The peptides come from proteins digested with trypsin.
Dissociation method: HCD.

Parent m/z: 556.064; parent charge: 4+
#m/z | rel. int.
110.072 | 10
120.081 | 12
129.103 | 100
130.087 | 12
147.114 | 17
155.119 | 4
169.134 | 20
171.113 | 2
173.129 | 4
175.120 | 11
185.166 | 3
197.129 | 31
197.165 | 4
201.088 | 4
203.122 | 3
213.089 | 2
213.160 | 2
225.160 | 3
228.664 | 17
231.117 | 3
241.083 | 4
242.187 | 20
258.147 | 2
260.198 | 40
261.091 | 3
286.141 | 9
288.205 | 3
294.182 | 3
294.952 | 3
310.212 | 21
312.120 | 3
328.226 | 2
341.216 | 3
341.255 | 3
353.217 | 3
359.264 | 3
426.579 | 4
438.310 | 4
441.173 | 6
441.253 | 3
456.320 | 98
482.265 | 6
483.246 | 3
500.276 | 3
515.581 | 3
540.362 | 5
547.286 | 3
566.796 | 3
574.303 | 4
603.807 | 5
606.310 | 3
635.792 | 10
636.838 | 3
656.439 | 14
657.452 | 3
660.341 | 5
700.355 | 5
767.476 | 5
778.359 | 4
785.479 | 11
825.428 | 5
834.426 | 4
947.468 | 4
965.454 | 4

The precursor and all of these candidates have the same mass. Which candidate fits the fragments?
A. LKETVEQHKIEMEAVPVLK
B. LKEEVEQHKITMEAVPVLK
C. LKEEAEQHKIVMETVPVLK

It is C, LKEEAEQHKIVMETVPVLK.

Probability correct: 99%
Explained peaks:
mz,ion
129.103,y1-18
456.320,y4
260.198,y2
197.129,VP internal
310.212,PVL internal
242.187,b2
169.134,VP-28 internal
147.114,y1
228.664,y4^2+
656.439,y6
130.087,y1-17
785.479,y7
110.072,immonium H
482.265,b4-18
825.428,b14-17^2+
767.476,y7-18
700.355,b6
947.468,b8-18
438.310,y4-18
201.088,EA internal
500.276,b4
547.286,b9^2+
231.117,VM internal
185.166,IV-28 internal
353.217,b3-18
203.122,VM-28 internal
359.264,y3
261.091,ME internal
341.255,y3-18
225.160,b2-17
483.246,b8^2+
213.160,IV internal
258.147,KE internal